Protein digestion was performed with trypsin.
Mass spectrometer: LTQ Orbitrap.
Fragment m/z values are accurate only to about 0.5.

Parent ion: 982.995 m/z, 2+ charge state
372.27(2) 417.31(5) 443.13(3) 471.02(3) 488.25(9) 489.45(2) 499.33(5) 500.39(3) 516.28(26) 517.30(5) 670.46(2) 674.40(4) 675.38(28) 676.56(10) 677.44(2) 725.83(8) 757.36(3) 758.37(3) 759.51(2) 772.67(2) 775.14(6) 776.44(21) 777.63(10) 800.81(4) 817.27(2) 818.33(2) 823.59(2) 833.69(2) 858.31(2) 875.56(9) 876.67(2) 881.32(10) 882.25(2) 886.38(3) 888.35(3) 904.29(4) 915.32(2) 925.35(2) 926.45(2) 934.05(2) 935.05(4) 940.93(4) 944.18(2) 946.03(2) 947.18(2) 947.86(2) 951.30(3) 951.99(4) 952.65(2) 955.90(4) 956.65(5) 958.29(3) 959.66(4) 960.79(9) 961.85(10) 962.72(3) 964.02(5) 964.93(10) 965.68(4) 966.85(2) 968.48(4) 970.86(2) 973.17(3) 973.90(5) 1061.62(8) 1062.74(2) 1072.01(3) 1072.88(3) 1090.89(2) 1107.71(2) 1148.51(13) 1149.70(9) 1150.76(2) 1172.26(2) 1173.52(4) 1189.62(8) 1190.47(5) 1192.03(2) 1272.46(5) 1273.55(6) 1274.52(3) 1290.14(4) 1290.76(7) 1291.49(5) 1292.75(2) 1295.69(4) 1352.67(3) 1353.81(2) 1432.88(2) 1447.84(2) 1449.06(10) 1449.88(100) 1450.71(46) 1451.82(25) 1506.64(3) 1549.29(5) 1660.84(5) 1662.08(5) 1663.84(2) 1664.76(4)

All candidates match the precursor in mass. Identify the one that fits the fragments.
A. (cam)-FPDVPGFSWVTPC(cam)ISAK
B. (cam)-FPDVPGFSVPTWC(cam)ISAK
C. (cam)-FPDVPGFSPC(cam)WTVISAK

Answer: A ((cam)-FPDVPGFSWVTPC(cam)ISAK). Matches (b and y ions) = 21 for A, 17 for B and 19 for C.

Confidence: very likely
Interpreted peaks: y6 = 675.38 | y7 = 776.44 | y8 = 875.56 | y9 = 1061.62 | y10 = 1148.51 | y11 = 1295.69 | y12 = 1352.67 | y13 = 1449.88 | y15 = 1663.84 | y16^2+ = 881.32 | b3 = 417.31 | b4 = 516.28 | b10 = 1189.62 | b11 = 1290.76 | b14 = 1660.84 | b8-H2O = 886.38 | a4 = 488.25 | b4 isotope = 517.30 | y6 isotope = 676.56 | y7 isotope = 777.63 | y8 isotope = 876.67 | y9 isotope = 1062.74 | y10 isotope = 1149.70 | b10 isotope = 1190.47 | y12 isotope = 1353.81 | y13 isotope = 1450.71